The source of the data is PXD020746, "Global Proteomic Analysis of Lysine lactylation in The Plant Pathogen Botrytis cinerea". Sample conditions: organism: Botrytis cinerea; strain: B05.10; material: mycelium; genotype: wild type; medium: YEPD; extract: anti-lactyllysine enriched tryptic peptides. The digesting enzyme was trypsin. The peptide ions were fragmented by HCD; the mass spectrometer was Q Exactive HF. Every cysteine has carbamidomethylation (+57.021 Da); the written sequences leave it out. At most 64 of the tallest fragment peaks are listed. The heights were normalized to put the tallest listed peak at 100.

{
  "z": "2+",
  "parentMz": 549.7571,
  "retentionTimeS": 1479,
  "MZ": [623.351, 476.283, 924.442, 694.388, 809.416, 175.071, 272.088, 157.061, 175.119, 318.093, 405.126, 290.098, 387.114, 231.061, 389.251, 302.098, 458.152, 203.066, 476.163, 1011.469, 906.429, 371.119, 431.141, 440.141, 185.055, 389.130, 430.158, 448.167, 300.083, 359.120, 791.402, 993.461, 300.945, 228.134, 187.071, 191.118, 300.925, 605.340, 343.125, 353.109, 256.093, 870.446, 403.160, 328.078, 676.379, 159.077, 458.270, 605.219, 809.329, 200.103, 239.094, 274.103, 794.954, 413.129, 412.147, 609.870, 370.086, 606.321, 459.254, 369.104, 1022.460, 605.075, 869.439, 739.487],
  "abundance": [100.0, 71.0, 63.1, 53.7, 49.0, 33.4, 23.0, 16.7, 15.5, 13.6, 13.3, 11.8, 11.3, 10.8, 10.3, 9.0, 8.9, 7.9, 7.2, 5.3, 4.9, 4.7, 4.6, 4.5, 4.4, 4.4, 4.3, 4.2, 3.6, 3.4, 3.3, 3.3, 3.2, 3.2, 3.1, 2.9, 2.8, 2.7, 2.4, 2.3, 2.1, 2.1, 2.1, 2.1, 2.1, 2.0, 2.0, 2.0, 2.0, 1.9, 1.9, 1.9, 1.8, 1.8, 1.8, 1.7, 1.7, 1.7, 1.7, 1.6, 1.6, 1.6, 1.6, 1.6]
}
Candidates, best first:
1. SSDDAFSK(hib)R | high, 90%
Formula: C45H71N13O19
Matched intensity: 89%
Bond coverage: 8 of 8
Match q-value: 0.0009
Fragment matches: b2-H2O 157.06, internal DA-CO 159.08, b2 175.07, y1 175.12, internal SD-H2O 185.06, internal DA 187.07, internal SD 203.07, internal DD 231.06, b3-H2O 272.09, b3 290.10, internal SDD-H2O 300.08, internal DDA 302.10, internal SDD 318.09, b4-H2O 387.11, internal SDDA 389.13, y2 389.25, b4 405.13, a5 448.17, b5-H2O 458.15, y3-H2O 458.27, y3-NH3 459.25, b5 476.16, y3 476.28, b6-H2O 605.22, y4-H2O 605.34, y4-NH3 606.32, y4 623.35, y5-H2O 676.38, y5 694.39, y6-H2O 791.40, y6 809.42, y7-H2O 906.43, y7 924.44, y8-H2O 993.46, y8 1011.47